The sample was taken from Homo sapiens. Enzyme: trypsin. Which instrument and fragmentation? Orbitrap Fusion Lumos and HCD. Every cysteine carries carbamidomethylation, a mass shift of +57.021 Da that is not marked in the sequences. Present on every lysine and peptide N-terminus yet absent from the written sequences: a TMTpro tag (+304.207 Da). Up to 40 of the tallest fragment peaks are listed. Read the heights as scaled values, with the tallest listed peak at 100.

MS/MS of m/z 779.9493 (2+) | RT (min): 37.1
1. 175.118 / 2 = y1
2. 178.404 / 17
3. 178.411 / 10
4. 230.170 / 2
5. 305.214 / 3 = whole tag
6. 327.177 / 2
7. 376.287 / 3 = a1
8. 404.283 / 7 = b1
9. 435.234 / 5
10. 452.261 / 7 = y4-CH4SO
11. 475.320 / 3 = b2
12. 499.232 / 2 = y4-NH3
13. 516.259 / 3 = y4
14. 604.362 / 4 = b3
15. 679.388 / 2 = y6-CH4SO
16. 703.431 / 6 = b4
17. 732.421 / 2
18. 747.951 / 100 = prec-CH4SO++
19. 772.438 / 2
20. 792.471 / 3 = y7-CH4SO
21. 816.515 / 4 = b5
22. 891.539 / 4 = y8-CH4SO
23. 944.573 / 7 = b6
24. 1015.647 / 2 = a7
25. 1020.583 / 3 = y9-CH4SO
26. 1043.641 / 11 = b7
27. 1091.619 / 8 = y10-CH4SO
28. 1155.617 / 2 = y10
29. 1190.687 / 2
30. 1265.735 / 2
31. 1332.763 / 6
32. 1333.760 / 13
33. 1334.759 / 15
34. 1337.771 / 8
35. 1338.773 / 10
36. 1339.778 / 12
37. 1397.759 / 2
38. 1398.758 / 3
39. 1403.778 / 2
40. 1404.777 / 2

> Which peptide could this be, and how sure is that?
VAEVLQVPPM[Oxidation]R
Match probability: 0.99
Alternative assignments: none